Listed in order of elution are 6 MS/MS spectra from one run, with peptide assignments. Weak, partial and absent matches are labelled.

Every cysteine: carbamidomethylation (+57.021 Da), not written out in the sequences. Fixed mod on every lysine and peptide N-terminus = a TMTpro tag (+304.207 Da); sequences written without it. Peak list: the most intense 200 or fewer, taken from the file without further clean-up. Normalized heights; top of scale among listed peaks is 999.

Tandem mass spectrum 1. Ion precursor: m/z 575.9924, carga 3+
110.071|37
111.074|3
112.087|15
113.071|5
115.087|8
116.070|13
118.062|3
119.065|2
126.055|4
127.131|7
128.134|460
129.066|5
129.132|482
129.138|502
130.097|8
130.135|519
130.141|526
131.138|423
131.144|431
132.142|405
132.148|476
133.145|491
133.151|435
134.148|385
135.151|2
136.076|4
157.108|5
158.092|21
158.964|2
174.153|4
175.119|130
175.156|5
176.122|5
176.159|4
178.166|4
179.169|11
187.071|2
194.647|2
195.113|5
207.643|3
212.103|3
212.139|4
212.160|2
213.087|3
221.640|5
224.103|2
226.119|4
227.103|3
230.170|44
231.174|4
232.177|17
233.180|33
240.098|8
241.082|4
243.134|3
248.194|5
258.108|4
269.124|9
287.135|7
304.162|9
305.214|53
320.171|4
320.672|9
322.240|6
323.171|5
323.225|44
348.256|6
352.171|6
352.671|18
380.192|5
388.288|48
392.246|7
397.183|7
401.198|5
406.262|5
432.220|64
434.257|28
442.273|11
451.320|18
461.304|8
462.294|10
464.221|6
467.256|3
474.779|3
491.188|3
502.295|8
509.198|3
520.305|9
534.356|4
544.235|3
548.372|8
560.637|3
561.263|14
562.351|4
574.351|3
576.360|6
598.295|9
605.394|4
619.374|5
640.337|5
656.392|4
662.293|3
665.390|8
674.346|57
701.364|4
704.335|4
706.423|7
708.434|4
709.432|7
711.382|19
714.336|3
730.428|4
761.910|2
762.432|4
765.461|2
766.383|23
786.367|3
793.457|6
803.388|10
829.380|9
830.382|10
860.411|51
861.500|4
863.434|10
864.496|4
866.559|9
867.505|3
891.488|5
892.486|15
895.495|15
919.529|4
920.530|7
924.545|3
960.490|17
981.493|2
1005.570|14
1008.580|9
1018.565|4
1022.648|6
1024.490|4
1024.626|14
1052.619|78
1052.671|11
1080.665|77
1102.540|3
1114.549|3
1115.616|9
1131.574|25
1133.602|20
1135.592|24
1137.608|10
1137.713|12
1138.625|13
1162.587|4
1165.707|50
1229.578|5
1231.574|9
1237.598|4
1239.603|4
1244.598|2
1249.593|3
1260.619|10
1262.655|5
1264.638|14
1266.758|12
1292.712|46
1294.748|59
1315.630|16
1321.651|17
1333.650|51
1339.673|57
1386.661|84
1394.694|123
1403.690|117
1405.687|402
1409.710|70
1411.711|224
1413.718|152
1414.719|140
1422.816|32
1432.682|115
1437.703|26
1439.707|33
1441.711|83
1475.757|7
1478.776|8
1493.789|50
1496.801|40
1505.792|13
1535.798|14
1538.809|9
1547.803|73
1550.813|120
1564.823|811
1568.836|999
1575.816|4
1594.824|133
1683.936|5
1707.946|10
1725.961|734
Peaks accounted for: prec+ 1725.961, reporter ion 130.141, reporter ion 130.135, reporter ion 129.138, reporter ion 133.145, reporter ion 129.132, reporter ion 132.148, reporter ion 128.134, reporter ion 133.151, reporter ion 131.144, reporter ion 131.138, reporter ion 132.142, reporter ion 134.148, y1+ 175.119, b4+ 1052.619, y3+ 432.220, b6+ 1294.748, y5+ 674.346, intact tag 305.214, y7+ 860.411, b5+ 1165.707, y8+ 1292.712, b7+ 1422.816, b1+ 434.257, y1-NH3+ 158.092, imm R-NH3 112.087, y4+ 561.263, a4+ 1024.626, a5+ 1137.713, a6+ 1266.758, b3++ 462.294, y6+ 803.388, y2+ 304.162, b2+ 866.559, y2-NH3+ 287.135, reporter ion 127.131, a1+ 406.262, y1+ isotope 176.122, y1-H2O+ 157.108, y6-NH3+ 786.367, y4-NH3+ 544.235, b5-H2O++ 574.351, reporter ion 135.151
Sequence: EKGEIEQER
How sure: 90%
Matched intensity: 58%
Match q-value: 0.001
Observed mass: 1724.955 Da
Peptide ends: one end was not made by the enzyme
Stretches of unproven order: none

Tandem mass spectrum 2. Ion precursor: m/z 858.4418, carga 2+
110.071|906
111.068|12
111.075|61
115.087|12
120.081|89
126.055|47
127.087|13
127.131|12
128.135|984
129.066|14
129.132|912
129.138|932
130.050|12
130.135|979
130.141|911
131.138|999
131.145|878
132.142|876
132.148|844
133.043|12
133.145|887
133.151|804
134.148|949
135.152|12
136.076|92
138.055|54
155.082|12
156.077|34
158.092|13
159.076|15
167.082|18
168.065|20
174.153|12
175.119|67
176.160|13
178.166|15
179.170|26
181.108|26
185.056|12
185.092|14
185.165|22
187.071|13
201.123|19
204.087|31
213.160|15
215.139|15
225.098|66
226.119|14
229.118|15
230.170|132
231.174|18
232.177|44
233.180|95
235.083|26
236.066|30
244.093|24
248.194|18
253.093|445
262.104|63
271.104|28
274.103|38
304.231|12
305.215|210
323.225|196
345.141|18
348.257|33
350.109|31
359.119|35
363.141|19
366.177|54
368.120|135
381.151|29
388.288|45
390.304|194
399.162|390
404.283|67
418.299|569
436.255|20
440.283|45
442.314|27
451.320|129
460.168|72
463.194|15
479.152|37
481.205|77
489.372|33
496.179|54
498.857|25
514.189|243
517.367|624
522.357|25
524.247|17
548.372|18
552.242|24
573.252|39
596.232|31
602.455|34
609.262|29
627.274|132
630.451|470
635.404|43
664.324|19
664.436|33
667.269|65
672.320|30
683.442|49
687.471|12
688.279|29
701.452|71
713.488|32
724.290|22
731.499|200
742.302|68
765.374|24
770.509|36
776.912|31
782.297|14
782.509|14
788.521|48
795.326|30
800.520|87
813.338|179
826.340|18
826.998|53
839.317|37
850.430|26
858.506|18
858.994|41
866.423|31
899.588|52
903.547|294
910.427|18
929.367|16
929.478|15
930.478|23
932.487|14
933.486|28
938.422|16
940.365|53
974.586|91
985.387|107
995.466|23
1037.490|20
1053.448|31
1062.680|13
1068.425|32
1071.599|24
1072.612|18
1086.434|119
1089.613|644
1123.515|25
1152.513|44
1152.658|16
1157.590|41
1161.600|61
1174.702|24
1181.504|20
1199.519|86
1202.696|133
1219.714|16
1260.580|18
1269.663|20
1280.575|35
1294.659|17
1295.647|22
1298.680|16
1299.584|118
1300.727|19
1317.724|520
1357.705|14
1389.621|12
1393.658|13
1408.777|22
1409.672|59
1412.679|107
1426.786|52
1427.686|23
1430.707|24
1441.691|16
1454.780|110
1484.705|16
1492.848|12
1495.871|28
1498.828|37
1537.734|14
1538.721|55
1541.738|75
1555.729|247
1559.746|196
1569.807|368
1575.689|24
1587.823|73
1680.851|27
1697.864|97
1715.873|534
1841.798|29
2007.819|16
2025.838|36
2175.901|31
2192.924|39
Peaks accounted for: reporter ion 131.138, reporter ion 128.135, reporter ion 130.135, reporter ion 134.148, reporter ion 129.138, reporter ion 129.132, reporter ion 130.141, imm H 110.071, reporter ion 133.145, reporter ion 131.145, reporter ion 132.142, reporter ion 132.148, reporter ion 133.151, b8+ 1089.613, b2+ 517.367, b1+ 418.299, prec+ 1715.873, b10+ 1317.724, b3+ 630.451, int(DH) 253.093, y3+ 399.162, b12+ 1569.807, b6+ 903.547, y4+ 514.189, intact tag 305.215, b4+ 731.499, a1+ 390.304, y7+ 813.338, int(DHD) 368.120, b9+ 1202.696, y5+ 627.274, y10+ 1086.434, b11+ 1454.780, y9+ 985.387, b7+ 974.586, y11+ 1199.519, int(DIDH) 481.205, y6+ 742.302, int(DH-CO) 225.098, y2+ 262.104, imm H isotope 111.075, y4-H2O+ 496.179, int(IDH) 366.177, a11+ 1426.786, b5+ 788.521, int(TGD) 274.103, b5-H2O+ 770.509, int(GDAD) 359.119, y12-H2O+ 1280.575, a3+ 602.455, a2+ 489.372, y10-H2O+ 1068.425, b4-H2O+ 713.488, y7-H2O+ 795.326, y5-H2O+ 609.262, y3-H2O+ 381.151, a9+ 1174.702, y2-H2O+ 244.093, b8-H2O+ 1071.599, int(VI-CO) 185.165, y6-H2O+ 724.290, y11-H2O+ 1181.504, int(DI-CO) 201.123, y6-NH3++ 363.141, int(TGDA) 345.141, b8-H2O+ isotope 1072.612, int(VI) 213.160, int(DI) 229.118, int(TG) 159.076, int(IT) 215.139, y1-H2O+ 129.066, int(DA) 187.071, reporter ion 127.131, reporter ion 135.152
Sequence: IVITGDADIDHDQ
How sure: 99%
Matched intensity: 81%
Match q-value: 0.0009
Observed mass: 1714.869 Da
Peptide ends: one end was not made by the enzyme
Stretches of unproven order: none

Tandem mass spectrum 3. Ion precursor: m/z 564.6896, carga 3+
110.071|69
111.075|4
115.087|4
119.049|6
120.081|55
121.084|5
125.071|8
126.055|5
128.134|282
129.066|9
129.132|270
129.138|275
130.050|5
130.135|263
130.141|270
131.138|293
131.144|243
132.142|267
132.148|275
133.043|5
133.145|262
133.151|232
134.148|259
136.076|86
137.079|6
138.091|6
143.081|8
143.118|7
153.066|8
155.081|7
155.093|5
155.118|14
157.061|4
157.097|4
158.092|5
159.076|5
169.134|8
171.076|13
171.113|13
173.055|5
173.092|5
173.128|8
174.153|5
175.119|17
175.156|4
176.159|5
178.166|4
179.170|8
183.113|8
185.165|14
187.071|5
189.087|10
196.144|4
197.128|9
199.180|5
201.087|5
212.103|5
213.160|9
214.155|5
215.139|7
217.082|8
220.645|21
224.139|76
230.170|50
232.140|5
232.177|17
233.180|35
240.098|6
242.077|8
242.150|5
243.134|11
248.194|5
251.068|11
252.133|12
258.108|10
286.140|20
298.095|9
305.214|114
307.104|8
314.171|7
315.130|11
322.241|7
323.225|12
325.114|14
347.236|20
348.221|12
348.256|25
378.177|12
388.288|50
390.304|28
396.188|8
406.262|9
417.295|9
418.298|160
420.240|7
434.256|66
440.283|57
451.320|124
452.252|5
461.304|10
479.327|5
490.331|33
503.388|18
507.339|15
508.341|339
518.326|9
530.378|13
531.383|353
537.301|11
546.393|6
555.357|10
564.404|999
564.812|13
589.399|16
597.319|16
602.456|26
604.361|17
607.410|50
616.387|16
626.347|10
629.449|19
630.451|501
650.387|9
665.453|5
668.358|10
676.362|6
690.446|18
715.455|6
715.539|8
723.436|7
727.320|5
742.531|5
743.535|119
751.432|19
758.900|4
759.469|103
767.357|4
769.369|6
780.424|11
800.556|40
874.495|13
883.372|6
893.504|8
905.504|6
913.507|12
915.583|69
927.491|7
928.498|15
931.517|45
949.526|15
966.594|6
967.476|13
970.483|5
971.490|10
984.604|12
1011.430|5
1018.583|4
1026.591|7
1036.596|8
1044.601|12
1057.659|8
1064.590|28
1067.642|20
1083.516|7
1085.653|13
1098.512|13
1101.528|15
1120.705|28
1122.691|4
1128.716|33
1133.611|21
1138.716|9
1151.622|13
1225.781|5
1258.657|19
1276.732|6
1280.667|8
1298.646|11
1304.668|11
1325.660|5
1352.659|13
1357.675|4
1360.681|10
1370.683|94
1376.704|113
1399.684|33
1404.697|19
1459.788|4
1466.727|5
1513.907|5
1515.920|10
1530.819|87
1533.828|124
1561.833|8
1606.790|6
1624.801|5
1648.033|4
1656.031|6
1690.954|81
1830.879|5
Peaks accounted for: b3+ 630.451, b2+ 531.383, y2+ 508.341, reporter ion 131.138, reporter ion 128.134, reporter ion 129.138, reporter ion 132.148, reporter ion 129.132, reporter ion 130.141, reporter ion 132.142, reporter ion 130.135, reporter ion 133.145, reporter ion 134.148, reporter ion 131.144, reporter ion 133.151, b1+ 418.298, y1+ 451.320, b4+ 743.535, intact tag 305.214, y5-H2O+ 759.469, b6+ 915.583, y3+ 607.410, y7-H2O+ 931.517, b5+ 800.556, y2-H2O+ 490.331, a1+ 390.304, a3+ 602.456, int(IGD) 286.140, b8-H2O+ 1067.642, a2+ 503.388, y4+ 690.446, y3-H2O+ 589.399, y7+ 949.526, int(T(-18.01)V-CO) 155.118, int(IV-CO) 185.165, b8+ 1085.653, int(IG) 171.113, y6-H2O+ 874.495, int(ST(-18.01)) 171.076, b7-H2O+ 984.604, y8-H2O+ 1044.601, int(IV) 213.160, a4+ 715.539, int(ST(-18.01)-CO) 143.081, int(ST(-18.01)-H2O) 153.066, a8+ 1057.659, int(T(-18.01)V) 183.113, int(IG-CO) 143.118, int(GD) 173.055, int(VG) 157.097
Sequence: LIVIGDST(-18.01)VGK
How sure: 65%
Alternative assignments: LIVIGDS(-18.01)TVGK (prob. 20%)
The peaks do not settle the modification site.
Observed mass: 1691.047 Da

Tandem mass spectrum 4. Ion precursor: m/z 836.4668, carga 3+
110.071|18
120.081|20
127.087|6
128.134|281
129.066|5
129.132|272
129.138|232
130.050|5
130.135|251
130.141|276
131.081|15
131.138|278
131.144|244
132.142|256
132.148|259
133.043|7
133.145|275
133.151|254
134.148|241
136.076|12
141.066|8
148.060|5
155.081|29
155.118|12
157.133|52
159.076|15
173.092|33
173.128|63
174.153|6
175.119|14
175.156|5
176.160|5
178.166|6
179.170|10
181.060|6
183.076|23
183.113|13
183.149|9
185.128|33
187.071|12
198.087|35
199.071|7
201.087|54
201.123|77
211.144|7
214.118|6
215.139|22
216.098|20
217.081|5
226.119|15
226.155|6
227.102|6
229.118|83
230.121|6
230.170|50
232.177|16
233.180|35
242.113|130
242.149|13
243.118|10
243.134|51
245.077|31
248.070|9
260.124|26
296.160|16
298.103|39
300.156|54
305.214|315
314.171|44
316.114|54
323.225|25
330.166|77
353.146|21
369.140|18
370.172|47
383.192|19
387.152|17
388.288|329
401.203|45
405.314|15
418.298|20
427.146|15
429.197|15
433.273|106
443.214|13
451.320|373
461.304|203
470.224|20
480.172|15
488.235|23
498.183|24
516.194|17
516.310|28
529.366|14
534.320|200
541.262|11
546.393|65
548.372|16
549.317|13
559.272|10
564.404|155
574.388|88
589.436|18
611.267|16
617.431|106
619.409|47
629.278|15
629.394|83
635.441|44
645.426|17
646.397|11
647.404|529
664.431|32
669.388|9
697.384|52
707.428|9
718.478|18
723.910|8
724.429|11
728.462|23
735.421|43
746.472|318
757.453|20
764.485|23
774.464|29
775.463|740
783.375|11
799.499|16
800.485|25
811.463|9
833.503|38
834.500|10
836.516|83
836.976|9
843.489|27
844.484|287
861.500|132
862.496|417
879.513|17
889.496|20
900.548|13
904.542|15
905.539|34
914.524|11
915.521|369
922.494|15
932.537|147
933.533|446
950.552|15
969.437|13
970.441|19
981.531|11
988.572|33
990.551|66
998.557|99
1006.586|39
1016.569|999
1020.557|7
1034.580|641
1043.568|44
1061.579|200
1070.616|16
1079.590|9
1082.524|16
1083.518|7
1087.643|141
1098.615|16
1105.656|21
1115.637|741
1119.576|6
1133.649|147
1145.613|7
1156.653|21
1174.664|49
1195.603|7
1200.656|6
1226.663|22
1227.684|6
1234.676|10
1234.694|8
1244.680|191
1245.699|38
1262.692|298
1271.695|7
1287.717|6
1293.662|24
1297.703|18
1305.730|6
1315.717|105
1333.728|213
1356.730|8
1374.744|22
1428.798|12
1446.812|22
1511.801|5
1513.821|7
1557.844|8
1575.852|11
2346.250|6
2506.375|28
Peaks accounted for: nothing assigned
Sequence: unidentified
Observed mass: 2506.379 Da

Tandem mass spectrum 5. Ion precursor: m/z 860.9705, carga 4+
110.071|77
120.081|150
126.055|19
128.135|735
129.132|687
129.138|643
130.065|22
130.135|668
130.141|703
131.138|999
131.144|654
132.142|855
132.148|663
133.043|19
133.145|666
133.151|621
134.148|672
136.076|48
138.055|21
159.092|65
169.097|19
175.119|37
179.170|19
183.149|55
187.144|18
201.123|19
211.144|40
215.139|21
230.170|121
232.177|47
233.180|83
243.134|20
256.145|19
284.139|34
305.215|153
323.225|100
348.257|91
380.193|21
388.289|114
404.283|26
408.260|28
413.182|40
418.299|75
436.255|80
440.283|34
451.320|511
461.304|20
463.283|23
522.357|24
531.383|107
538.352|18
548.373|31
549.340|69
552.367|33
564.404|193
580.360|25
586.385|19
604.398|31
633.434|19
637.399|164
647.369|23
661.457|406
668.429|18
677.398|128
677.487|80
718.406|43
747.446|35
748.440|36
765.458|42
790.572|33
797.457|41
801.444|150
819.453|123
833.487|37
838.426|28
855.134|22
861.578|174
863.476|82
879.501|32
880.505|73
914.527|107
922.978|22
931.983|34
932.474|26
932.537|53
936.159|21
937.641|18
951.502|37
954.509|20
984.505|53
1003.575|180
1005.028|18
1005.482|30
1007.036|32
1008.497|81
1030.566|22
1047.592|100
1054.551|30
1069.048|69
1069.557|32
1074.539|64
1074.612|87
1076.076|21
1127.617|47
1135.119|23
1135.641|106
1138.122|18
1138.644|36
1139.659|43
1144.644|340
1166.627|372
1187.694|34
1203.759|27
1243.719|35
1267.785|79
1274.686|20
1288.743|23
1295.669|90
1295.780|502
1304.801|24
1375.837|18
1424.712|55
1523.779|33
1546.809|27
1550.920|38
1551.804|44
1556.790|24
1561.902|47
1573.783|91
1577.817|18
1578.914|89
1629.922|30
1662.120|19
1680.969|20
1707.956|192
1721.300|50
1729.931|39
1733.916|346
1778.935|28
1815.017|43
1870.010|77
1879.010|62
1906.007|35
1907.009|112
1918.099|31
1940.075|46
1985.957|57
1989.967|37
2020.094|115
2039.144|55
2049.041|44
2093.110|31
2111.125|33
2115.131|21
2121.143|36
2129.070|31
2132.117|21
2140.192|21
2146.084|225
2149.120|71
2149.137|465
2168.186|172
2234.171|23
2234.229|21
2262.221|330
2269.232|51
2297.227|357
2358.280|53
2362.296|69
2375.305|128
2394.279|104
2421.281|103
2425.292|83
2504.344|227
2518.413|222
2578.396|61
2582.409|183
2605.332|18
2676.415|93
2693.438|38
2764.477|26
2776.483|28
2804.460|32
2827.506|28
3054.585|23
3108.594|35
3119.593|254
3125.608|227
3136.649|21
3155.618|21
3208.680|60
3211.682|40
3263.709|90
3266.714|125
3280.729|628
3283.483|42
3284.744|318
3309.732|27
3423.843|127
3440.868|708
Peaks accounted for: reporter ion 131.138, reporter ion 132.142, reporter ion 128.135, prec+ 3440.868, reporter ion 130.141, reporter ion 129.132, reporter ion 134.148, reporter ion 130.135, reporter ion 133.145, reporter ion 132.148, reporter ion 131.144, reporter ion 129.138, reporter ion 133.151, y1+ 451.320, b5+ 1295.780, b13+ 2297.227, y12+ 1733.916, y7+ 1144.644, y15+ 2146.084, b8+ 1707.956, y2+ 637.399, intact tag 305.215, b3+ 677.398, b14+ 2394.279, y6+ 1047.592, b17+ 2676.415, y8+ 1295.669, b7+ 1578.914, b4+ 863.476, b1+ 436.255, a5+ 1267.785, b2+ 549.340, imm W 159.092, y16+ 2578.396, y9+ 1424.712, a13+ 2269.232, y7-NH3+ 1127.617, y14+ 2049.041, y3+ 765.458, int(PWE) 413.182, a7+ 1550.920, y3-H2O+ 747.446, y13++ 931.983, y10+ 1523.779, y4+ 879.501, b18+ 2804.460, y15-NH3+ 2129.070, b10+ 1918.099, a1+ 408.260, a18+ 2776.483, y17+ 2764.477, y6-NH3+ 1030.566, y13-H2O++ 922.978, int(PPAN) 380.193
Sequence: MLQWKPWEPLVEEPPANQWK with a sodium ion in place of a proton (+21.982 Da); the site is not settled
How sure: 90%
Observed mass: 3439.853 Da

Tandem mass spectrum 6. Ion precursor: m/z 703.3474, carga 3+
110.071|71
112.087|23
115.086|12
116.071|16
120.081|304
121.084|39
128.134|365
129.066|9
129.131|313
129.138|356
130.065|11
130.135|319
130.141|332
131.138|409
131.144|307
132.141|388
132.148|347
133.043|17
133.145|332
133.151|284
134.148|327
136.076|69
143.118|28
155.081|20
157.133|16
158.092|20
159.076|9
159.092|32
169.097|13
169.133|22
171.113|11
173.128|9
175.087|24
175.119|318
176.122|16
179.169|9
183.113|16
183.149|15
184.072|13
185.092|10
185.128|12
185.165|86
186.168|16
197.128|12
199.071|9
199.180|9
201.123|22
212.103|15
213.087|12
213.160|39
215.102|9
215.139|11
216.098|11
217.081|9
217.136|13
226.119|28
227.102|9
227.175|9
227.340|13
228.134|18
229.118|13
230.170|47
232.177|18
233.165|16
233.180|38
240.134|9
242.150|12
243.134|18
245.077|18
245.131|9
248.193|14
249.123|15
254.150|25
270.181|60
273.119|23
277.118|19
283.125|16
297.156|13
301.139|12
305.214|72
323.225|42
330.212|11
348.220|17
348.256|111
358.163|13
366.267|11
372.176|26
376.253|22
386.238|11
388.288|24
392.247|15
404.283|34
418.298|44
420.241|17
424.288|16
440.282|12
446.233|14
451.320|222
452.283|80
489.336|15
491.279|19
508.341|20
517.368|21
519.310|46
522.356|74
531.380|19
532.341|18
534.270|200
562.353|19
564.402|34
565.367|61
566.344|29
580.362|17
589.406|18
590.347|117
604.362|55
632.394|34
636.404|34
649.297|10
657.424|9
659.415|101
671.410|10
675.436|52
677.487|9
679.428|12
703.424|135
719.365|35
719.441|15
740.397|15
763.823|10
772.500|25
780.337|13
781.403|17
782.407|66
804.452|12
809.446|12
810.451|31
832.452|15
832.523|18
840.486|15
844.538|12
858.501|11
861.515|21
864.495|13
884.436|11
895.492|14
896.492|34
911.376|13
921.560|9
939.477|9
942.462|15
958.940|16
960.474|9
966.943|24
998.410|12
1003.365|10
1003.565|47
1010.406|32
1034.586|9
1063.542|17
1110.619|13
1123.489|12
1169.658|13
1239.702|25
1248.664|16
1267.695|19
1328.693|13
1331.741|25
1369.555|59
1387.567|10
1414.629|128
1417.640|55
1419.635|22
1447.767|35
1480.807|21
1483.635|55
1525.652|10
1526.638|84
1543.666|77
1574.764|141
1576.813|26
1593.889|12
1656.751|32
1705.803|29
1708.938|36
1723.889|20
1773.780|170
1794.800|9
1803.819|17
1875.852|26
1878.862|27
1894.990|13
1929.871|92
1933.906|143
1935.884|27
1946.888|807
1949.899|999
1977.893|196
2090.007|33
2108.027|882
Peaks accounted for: prec+ 2108.027, reporter ion 131.138, reporter ion 132.141, reporter ion 128.134, reporter ion 129.138, reporter ion 132.148, reporter ion 130.141, reporter ion 133.145, reporter ion 134.148, reporter ion 130.135, y1+ 175.119, reporter ion 129.131, reporter ion 131.144, imm F 120.081, reporter ion 133.151, y4+ 534.270, b15+ 1933.906, b12+ 1574.764, y14-NH3+ 1526.638, b1+ 452.283, y14+ 1543.666, intact tag 305.214, b2+ 565.367, imm F isotope 121.084, y15+ 1656.751, b13+ 1705.803, y2-NH3+ 273.119, imm R-NH3 112.087, b6+ 861.515, y1-NH3+ 158.092, y1+ isotope 176.122, a1+ 424.288, b4+ 719.441, y14-H2O+ 1525.652, y14-NH3++ 763.823, y8-NH3+ 1003.365
Sequence: FIPGAALNSMMDMLDR with a sodium ion in place of a proton (+21.982 Da); the site is not settled
How sure: 40%
Observed mass: 2107.020 Da

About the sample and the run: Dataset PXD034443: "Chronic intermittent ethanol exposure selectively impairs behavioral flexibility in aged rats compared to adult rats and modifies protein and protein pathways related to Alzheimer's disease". The biological material was derived from Rattus norvegicus. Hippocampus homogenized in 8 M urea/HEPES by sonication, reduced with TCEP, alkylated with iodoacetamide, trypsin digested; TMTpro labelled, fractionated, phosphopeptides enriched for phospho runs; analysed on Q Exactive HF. Recorded for this sample: material: hippocampus; time: aged (70 weeks old at start); tmt mix: ethanol gavage and water gavage rats; fraction: 16. Peptides were produced with trypsin as the protease. The peptides were measured on Q Exactive HF.